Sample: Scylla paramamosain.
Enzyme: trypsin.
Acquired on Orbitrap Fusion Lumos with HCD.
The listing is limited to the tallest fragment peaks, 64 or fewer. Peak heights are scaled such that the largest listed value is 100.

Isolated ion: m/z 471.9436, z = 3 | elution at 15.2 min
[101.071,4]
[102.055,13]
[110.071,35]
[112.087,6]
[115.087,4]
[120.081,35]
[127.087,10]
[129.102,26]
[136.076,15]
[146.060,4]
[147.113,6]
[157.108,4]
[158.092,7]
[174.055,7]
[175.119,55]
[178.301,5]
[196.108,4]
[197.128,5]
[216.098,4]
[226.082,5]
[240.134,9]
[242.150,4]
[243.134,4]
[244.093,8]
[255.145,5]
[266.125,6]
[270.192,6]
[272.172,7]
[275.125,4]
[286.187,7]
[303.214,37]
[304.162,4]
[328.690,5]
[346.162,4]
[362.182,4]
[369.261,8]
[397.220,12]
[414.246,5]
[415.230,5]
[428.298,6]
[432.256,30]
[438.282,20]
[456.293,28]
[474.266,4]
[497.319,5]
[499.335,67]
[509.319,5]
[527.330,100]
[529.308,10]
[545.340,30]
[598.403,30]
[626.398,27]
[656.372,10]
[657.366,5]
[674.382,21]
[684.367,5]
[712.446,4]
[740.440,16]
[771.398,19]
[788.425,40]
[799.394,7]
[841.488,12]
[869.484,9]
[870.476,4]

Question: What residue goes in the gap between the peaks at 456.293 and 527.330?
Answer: For a gap of 71.037, the match is alanine (A), with residue mass 71.037.

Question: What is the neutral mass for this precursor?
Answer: It is 1412.809 Da, since (m/z − 1.00728) × 3 gives that value.

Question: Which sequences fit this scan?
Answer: RLVSAVNEIEKR
Assignment confidence: confident, 99%

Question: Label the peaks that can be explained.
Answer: [(175.119, "y1"), (303.214, "y2"), (432.256, "y3"), (545.340, "y4"), (674.382, "y5"), (788.425, "y6"), (270.192, "b2"), (369.261, "b3"), (456.293, "b4"), (527.330, "b5"), (626.398, "b6"), (740.440, "b7"), (869.484, "b8"), (157.108, "y1-18"), (158.092, "y1-17"), (286.187, "y2-17"), (414.246, "y3-18"), (415.230, "y3-17"), (656.372, "y5-18"), (328.690, "y5-18^2"), (771.398, "y6-17"), (870.476, "y7-17"), (127.087, "b2-17^2"), (438.282, "b4-18"), (509.319, "b5-18"), (428.298, "a4"), (499.335, "a5"), (598.403, "a6"), (712.446, "a7"), (841.488, "a8"), (216.098, "int NE-28"), (226.082, "int NE-18"), (243.134, "int EI"), (244.093, "int NE"), (102.055, "Imm-E"), (112.087, "Imm-R-17")]

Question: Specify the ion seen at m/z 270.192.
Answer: The ion at m/z 270.192 is b2, corresponding to the first 2 residues (RL), charge 1+.

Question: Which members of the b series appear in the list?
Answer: b2, b3, b4, b5, b6, b7 and b8.

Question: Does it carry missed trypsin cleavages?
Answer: 2 missed: after R1 and K11.

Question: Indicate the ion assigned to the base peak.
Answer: The m/z 527.330 peak is b5, meaning the first 5 residues (RLVSA), charge 1+.